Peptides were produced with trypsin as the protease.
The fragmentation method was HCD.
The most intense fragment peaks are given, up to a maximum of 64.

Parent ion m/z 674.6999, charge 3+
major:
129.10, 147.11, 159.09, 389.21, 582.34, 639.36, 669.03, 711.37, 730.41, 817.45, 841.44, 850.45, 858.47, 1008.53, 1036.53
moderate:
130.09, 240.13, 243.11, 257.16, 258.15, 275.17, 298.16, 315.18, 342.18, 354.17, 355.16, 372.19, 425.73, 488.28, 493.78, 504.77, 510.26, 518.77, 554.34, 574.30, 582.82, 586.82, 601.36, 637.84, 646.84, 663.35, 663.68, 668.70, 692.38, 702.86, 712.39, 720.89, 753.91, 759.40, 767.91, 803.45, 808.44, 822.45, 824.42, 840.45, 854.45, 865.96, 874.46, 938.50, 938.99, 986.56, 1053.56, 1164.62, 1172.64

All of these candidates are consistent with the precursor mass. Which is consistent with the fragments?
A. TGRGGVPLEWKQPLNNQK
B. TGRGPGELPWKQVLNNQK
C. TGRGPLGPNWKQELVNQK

C
The counts of b and y ions that match are 11 for A, 9 for B and 29 for C.

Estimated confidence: 0.99
Peaks accounted for: 129.10 y1-H2O | 130.09 y1-NH3 | 147.11 y1 | 159.09 immonium W | 243.11 internal-NQ | 257.16 y2-H2O | 258.15 y2-NH3 | 275.17 y2 | 315.18 b3 | 342.18 internal-VNQ | 389.21 y3 | 425.73 b9^2 | 488.28 y4 | 493.78 y8^2 | 510.26 b10-NH3^2 | 518.77 b10^2 | 554.34 a6 | 574.30 b11-NH3^2 | 582.34 b6 | 582.82 b11^2 | 586.82 y9^2 | 601.36 y5 | 637.84 b12-H2O^2 | 639.36 b7 | 646.84 b12^2 | 668.70 precursor-H2O^3 | 669.03 precursor-NH3^3 | 692.38 y11^2 | 702.86 b13-NH3^2 | 711.37 b13^2 | 712.39 y6-H2O | 720.89 y12^2 | 730.41 y6 | 759.40 b14-NH3^2 | 767.91 b14^2 | 808.44 b15-H2O^2 | 817.45 b15^2 | 822.45 a9 | 840.45 y7-H2O | 841.44 y7-NH3 | 850.45 b9 | 854.45 y15^2 | 858.47 y7 | 865.96 b16-NH3^2 | 874.46 b16^2 | 938.50 b17^2 | 986.56 y8 | 1008.53 a10 | 1036.53 b10 | 1164.62 b11 | 1172.64 y9